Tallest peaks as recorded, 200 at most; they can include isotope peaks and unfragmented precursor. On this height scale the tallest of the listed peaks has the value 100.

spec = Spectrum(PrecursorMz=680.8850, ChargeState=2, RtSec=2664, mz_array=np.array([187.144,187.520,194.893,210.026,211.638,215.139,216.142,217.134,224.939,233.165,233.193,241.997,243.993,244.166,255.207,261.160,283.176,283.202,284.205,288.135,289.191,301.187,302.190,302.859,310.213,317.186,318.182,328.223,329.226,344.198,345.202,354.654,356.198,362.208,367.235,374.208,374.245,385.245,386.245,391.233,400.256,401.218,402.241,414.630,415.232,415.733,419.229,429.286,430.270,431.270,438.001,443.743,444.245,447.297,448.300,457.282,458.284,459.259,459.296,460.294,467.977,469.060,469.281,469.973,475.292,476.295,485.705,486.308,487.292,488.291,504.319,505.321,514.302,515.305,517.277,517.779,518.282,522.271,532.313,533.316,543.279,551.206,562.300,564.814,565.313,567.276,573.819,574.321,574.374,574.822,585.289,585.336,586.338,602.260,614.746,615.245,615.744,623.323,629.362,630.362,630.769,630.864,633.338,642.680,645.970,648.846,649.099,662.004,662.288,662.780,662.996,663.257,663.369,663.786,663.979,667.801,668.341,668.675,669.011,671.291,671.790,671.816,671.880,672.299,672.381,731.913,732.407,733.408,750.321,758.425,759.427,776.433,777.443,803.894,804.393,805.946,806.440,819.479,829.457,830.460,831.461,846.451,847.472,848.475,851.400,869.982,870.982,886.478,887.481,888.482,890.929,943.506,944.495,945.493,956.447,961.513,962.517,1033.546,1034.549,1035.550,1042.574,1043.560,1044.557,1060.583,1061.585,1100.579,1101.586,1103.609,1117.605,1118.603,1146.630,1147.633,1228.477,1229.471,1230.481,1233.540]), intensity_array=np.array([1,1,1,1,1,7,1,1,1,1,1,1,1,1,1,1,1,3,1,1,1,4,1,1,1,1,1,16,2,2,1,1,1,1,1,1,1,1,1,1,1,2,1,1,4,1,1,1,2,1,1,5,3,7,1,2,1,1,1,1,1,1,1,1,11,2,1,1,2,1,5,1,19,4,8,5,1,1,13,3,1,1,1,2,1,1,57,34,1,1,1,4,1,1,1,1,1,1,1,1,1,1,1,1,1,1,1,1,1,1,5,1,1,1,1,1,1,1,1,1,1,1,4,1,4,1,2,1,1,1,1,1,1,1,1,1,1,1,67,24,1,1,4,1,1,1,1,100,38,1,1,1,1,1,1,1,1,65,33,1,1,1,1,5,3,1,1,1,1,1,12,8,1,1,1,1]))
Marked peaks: 244.17 = y2, 301.19 = y3, 400.26 = y4, 514.30 = y5, 585.34 = y6, 732.41 = y7, 829.46 = y8, 415.23 = y8 2+, 886.48 = y9, 443.74 = y9 2+, 1033.55 = y10, 517.28 = y10 2+, 1146.63 = y11, 573.82 = y11 2+, 630.36 = y12 2+, 215.14 = b2, 328.22 = b3, 475.29 = b4, 532.31 = b5, 629.36 = b6, 776.43 = b7, 847.47 = b8, 961.51 = b9, 1060.58 = b10, 1117.61 = b11, 283.18 = y3-H2O, 310.21 = b3-H2O, 457.28 = b4-H2O, 758.43 = b7-H2O, 943.51 = b9-H2O, 944.50 = b9-NH3, 1042.57 = b10-H2O, 1043.56 = b10-NH3, 1100.58 = b11-NH3, 187.14 = a2, 447.30 = a4, 504.32 = a5, 819.48 = a8, 671.88 = p-H2O 2+, 233.17 = internal LF-CO, 261.16 = internal LF, 318.18 = internal LFG, 374.25 = internal LLF, 216.14 = b2 isotope, 302.19 = y3 isotope, 329.23 = b3 isotope, 415.73 = y8 2+ isotope, 444.25 = y9 2+ isotope, 448.30 = a4 isotope, 458.28 = b4-H2O isotope, 476.30 = b4 isotope, 505.32 = a5 isotope, 515.31 = y5 isotope, 517.78 = y10 2+ isotope, 518.28 = y10 2+ 2nd isotope, 533.32 = b5 isotope, 574.32 = y11 2+ isotope, 574.82 = y11 2+ 2nd isotope, 586.34 = y6 isotope, 630.86 = y12 2+ isotope, 672.38 = p-H2O 2+ isotope, 733.41 = y7 isotope, 759.43 = b7-H2O isotope, 777.44 = b7 isotope, 830.46 = y8 isotope, 831.46 = y8 2nd isotope, 848.48 = b8 isotope, 887.48 = y9 isotope, 888.48 = y9 2nd isotope, 945.49 = b9-NH3 isotope, 962.52 = b9 isotope, 1034.55 = y10 isotope, 1035.55 = y10 2nd isotope, 1044.56 = b10-NH3 isotope, 1061.59 = b10 isotope, 1101.59 = b11-NH3 isotope, 1118.60 = b11 isotope, 1147.63 = y11 isotope
Leading candidate: TLLFGPFANVGPK (very strong)
PTMs: none; Elemental formula: C66H101N15O16; Intensity explained: 91%; Cleavages seen: 11 of 12; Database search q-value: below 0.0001; Taxon: Staphylococcus aureus; Precursor neutral mass: 1359.755 Da

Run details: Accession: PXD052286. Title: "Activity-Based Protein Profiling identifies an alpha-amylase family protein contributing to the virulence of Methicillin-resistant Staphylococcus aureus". The sample comes from Staphylococcus aureus. Experimental condition: strain: USA300 JE2; material: cells; medium: tryptic soy agar with 100 mM MgCl2; time: 24 h growth; extract: streptavidin enrichment of probe-labelled proteins. Proteins were cut into peptides with trypsin. Fragmentation by CID; spectra measured on LTQ Orbitrap.